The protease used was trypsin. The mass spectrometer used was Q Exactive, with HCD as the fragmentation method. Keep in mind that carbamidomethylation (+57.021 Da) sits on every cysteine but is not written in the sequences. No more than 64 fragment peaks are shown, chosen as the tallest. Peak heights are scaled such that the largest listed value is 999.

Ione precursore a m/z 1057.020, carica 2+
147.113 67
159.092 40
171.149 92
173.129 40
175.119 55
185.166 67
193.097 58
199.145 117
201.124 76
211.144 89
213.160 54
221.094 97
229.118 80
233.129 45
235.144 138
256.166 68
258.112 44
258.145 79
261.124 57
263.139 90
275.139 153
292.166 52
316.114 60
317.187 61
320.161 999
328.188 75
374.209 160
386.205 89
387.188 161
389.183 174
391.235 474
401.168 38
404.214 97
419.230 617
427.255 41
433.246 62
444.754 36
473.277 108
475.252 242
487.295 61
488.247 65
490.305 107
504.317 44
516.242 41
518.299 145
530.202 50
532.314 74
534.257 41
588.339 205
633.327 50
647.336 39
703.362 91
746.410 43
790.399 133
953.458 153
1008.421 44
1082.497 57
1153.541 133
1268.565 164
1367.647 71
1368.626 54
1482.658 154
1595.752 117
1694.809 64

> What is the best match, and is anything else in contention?
VGYVVIDVDAEYSDLAQEK
Assignment confidence: 99%
Lower-ranked matches: none

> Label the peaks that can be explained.
y_1 (147.113), y_3 (404.214), y_4 (475.252), y_5 (588.339), y_6 (703.362), y_7 (790.399), y_8 (953.458), y_9 (1082.497), y_10 (1153.541), y_11 (1268.565), y_12 (1367.647), y_13 (1482.658), y_14 (1595.752), y_15 (1694.809), b_3 (320.161), b_4 (419.230), b_5 (518.299), b_7 (746.410), y_2-H2O (258.145), y_3-H2O (386.205), y_3-NH3 (387.188), a_3 (292.166), a_4 (391.235), a_5 (490.305), internal VV-CO (171.149), internal VI-CO (185.166), internal GY-CO (193.097), internal VV (199.145), internal ID-CO (201.124), internal VI (213.160), internal GY (221.094), internal ID (229.118), internal YV-CO (235.144), internal YV (263.139), internal DAE (316.114), internal VID (328.188), internal DVDA (401.168), internal VVID (427.255)

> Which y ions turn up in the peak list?
y1, y3, y4, y5, y6, y7, y8, y9, y10, y11, y12, y13, y14 and y15.

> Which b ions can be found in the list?
b3, b4, b5 and b7.

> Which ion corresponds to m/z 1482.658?
The peak at m/z 1482.658 comes from y_13, that is, the last 13 residues (DVDAEYSDLAQEK), charge 1+.

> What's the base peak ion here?
The annotation at m/z 320.161 is b_3, which stands for the first 3 residues (VGY), charge 1+.